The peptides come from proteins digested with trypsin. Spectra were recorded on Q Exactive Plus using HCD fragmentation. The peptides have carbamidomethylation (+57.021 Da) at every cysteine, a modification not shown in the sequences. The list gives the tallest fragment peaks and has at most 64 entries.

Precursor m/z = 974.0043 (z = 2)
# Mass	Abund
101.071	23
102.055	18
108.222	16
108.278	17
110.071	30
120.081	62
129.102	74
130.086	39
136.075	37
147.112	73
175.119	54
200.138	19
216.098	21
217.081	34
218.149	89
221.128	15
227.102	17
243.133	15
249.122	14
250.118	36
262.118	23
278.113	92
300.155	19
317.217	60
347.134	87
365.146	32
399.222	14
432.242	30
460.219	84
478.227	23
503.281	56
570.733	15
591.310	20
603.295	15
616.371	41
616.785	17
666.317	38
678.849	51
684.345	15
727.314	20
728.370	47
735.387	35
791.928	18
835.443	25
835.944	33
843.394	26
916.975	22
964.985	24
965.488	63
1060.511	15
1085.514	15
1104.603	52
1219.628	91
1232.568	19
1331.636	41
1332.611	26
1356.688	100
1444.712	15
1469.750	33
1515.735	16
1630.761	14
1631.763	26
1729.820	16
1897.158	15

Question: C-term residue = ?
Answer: Lysine, symbol K.

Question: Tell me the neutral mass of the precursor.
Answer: The m/z less the proton mass (1.00728), all multiplied by 2, is 1945.994 Da.

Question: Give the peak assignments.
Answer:
mz,ion
1356.688,y12
278.113,b2
1219.628,y11
218.149,y2
347.134,b3-H2O
460.219,b4-H2O
129.102,y1-H2O
147.112,y1
965.488,precursor-NH3^2+
120.081,imm. F
317.217,y3
503.281,y5
1104.603,y10
678.849,y12^2+
728.370,b6
1331.636,b11
616.371,y6
130.086,y1-NH3
666.317,b11^2+
136.075,imm. Y
250.118,a2
735.387,y13^2+
835.944,y15^2+ isotope
1469.750,y13
365.146,b3
110.071,imm. H
432.242,y4
843.394,b7
1631.763,b14 isotope
835.443,y15^2+
964.985,precursor-H2O^2+
101.071,imm. Q
478.227,b4
916.975,y16^2+
591.310,b5
300.155,int. IAD
1232.568,b10
200.138,y2-H2O
791.928,y14^2+
616.785,b10^2+
1515.735,b13
1729.820,b15
1444.712,b12
1085.514,b9
399.222,int. VIAD
1630.761,b14

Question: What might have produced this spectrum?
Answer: NYSIIHN(+0.98)NQFVIADVAK
Probability: 99%